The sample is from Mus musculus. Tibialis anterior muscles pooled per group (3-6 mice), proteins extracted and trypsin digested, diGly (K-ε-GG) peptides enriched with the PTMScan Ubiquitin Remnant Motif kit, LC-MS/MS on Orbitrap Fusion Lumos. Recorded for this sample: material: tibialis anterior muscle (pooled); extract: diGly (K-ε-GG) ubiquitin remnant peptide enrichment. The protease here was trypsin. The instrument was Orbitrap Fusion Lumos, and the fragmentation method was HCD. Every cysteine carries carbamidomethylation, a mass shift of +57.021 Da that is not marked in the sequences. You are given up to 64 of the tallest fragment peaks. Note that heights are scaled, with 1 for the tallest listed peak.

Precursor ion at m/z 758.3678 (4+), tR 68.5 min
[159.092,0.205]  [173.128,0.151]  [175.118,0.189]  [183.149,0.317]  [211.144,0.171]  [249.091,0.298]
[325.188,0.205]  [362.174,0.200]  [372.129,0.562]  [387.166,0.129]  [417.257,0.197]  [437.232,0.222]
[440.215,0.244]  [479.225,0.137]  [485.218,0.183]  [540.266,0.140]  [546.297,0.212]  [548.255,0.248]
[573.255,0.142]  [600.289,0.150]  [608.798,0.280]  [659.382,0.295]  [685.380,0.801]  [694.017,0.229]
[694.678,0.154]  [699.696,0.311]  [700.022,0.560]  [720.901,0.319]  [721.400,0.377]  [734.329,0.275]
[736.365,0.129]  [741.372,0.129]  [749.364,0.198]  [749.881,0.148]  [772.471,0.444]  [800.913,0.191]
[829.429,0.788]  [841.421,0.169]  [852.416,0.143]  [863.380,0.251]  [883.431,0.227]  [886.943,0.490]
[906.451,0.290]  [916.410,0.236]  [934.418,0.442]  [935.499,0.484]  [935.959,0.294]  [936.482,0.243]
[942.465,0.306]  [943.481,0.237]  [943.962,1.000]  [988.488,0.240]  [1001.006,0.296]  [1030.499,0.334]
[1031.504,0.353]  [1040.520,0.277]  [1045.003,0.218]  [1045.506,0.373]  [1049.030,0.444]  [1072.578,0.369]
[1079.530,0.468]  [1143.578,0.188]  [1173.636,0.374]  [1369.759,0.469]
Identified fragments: y1 175.118, y2 417.257, y3 546.297, y4 659.382, y5 772.471, y7 1072.578, y8 1173.636, y10 1369.759, y10++ 685.380, y11++ 720.901, y12++ 800.913, y13++ 829.429, y14++ 886.943, y15++ 943.962, y17++ 1049.030, y17+++ 699.696, b2 249.091, b3 362.174, b4 548.255, b5 734.329, b6 863.380, b7 934.418, y17-NH3++ 1040.520, b7-H2O 916.410, internal-PL-CO 183.149, internal-PL 211.144, internal-PLN 325.188, internal-WEA 387.166, internal-PLND 440.215, imm W 159.092, y11++ isotope 721.400
Putative peptide: M[+15.9949]TLWWEAPLNDGCAPVTHYIIEK[+114.0429]R
Confidence: 0.99
Modifications: oxidation on M1 and a diglycine remnant of ubiquitin on K23; Elemental formula: C136H204N36O39S2; Calculated monoisotopic mass: 3029.4528 Da; Cleavages seen: 19 of 23; From protein: Titin (Ttn, A2ASS6); Protein positions: 29858-29881; Species: Mus musculus